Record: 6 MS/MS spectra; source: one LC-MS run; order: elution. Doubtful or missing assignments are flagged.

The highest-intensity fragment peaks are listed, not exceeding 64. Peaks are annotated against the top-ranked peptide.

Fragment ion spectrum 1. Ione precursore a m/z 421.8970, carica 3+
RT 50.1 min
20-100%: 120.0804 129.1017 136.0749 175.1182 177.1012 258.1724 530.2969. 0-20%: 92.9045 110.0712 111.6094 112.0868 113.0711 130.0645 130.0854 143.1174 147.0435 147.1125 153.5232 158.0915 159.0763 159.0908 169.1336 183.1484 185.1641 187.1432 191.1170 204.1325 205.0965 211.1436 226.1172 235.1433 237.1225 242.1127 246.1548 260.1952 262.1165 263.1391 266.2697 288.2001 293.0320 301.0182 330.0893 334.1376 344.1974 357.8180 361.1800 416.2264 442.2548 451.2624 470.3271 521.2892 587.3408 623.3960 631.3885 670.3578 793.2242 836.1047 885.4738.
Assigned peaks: y1 175.1182; y4²⁺ 258.1724; y6²⁺ 344.1974; y8²⁺ 451.2624; y10²⁺ 530.2969; b2 205.0965; b3 262.1165; y1-NH3 158.0915; y6-NH3 670.3578; y8-H2O²⁺ 442.2548; y10-H2O²⁺ 521.2892; a2 177.1012; internal-GT 159.0763; imm R-NH3 112.0868; imm F 120.0804
Suggested sequence: GFGTTIGN[Deamidated]ALRR
Confidence: 0.98
From protein: DNA-directed RNA polymerase subunit alpha (rpoA, A0A0K2G9L2)

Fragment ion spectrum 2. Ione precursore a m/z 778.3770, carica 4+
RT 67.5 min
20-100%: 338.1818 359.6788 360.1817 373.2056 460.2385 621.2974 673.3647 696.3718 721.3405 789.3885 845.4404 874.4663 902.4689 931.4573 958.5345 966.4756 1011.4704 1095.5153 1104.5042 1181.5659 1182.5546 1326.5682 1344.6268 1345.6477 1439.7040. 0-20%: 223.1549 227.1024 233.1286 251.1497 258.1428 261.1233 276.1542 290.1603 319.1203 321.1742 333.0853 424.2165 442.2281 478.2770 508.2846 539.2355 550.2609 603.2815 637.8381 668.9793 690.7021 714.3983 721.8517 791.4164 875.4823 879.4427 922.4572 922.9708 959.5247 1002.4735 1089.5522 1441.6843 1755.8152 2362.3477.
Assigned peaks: y2 276.1542; y3 373.2056; y4 460.2385; y6 696.3718; y11²⁺ 637.8381; y12²⁺ 673.3647; y15²⁺ 845.4404; y17²⁺ 931.4573; y18²⁺ 1011.4704; y19²⁺ 1104.5042; b2 251.1497; b3 338.1818; b5 550.2609; b6 621.2974; b7²⁺ 359.6788; b8 789.3885; b9 902.4689; y2-H2O 258.1428; y4-H2O 442.2281; y17-H2O²⁺ 922.4572; y18-H2O²⁺ 1002.4735; y19-H2O²⁺ 1095.5153; b6-H2O 603.2815; a2 223.1549; internal-PE 227.1024; internal-C[Carbamidomethyl]GD 333.0853; b7²⁺ M+1 360.1817
Suggested sequence: HLSPDAPALWC[Carbamidomethyl]GDMNVAPRPIDVHSPEK selected as M+1
Confidence: 0.99
From protein: Exodeoxyribonuclease III (xthA, A0A0K2GJN9)

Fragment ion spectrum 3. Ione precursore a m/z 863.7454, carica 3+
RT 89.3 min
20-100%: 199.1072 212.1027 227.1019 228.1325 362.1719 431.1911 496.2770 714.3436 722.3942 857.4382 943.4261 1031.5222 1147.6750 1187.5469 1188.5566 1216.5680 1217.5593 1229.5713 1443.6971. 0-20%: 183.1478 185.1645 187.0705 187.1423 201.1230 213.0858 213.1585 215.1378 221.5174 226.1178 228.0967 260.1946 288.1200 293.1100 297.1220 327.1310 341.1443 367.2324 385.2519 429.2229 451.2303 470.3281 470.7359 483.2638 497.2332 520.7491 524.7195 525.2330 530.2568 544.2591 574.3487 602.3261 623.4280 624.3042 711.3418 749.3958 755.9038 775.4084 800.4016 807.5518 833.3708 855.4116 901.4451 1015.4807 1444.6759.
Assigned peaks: y4 496.2770; y7 857.4382; y7²⁺ 429.2229; y20²⁺ 1188.5566; b2 213.1585; b7 943.4261; b8²⁺ 520.7491; b9 1187.5469; y21-NH3²⁺ 1229.5713; a2 185.1645; internal-PTY 362.1719; internal-PFAD 431.1911; internal-PTYY 525.2330; internal-PTYYV 624.3042
Suggested sequence: LVWHYDEPFADSSAIPTYYVSK selected as M+1
Confidence: 0.60

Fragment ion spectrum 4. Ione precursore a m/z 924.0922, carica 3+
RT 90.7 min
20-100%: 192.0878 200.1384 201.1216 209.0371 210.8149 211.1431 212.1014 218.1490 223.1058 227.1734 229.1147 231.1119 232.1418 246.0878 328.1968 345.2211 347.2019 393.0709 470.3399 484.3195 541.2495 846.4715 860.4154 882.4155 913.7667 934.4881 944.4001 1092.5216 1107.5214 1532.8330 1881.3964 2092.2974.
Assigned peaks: y2 218.1490; b2 200.1384; b3 328.1968; y2-NH3 201.1216
Suggested sequence: AKQFTDLGYAYSETLHFDDWYAK selected as M+1
Confidence: 0.60

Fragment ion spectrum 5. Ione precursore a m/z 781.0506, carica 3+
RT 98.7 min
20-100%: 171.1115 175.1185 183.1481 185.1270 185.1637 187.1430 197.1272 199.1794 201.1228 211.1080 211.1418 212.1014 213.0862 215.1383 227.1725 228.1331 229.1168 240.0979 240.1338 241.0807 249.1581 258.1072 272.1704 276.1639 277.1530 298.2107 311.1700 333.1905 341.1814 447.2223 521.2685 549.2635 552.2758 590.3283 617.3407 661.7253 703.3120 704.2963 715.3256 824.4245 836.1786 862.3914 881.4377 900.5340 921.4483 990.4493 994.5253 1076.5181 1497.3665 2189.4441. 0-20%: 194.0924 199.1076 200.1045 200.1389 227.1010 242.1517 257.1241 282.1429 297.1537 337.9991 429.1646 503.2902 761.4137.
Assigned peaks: y2 333.1905; y4 503.2902; y5 590.3283; y7 824.4245; y8 881.4377; y9 994.5253; y16²⁺ 921.4483; b7 715.3256; b8 862.3914; b9 990.4493; internal-KPD 341.1814
Suggested sequence: SAKPDDTFQQEVIGYASGLWK selected as M+1
Confidence: 0.98
From protein: Uncharacterized protein (NITMOv2_3342, A0A0K2GFJ7)

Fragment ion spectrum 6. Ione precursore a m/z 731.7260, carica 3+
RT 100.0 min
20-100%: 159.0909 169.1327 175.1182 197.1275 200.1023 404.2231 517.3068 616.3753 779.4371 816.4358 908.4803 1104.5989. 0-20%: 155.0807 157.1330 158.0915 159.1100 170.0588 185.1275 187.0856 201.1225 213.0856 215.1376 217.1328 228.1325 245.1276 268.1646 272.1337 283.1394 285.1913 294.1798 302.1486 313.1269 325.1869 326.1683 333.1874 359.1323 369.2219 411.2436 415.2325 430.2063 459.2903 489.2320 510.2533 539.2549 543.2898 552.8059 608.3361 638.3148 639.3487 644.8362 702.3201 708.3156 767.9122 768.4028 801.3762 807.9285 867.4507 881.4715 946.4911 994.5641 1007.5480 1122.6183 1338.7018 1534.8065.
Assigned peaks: y1 175.1182; y3 411.2436; y5 639.3487; y6 768.4028; y7 881.4715; y8 994.5641; y9 1122.6183; y11 1338.7018; y13 1534.8065; y13²⁺ 767.9122; y14²⁺ 816.4358; b3 200.1023; y1-NH3 158.0915; y9-H2O 1104.5989; y9-H2O²⁺ 552.8059; y14-NH3²⁺ 807.9285; b6-H2O 543.2898; internal-PPV 294.1798; internal-PPVTD 510.2533; internal-PPVTDQ 638.3148
Suggested sequence: AGALTFPPVTDQLLEEVVHR selected as M+1
Confidence: 0.99
From protein: DNA polymerase, beta domain protein region (NITMOv2_1939, A0A0K2GBN1)

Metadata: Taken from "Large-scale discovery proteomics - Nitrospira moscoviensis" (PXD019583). The specimen is from Nitrospira moscoviensis. Conditions of this sample: run type: fraction series; strain: M-1; genome: NZ_CP011801.1; material: cells; medium: NOB mineral salts medium with nitrite; setting: membrane bioreactor, steady state; extract: soluble protein fraction, high pH reversed-phase fractionated; fraction: high pH fraction 6. Enzymatic digestion was performed using trypsin. MS/MS acquired on Q Exactive.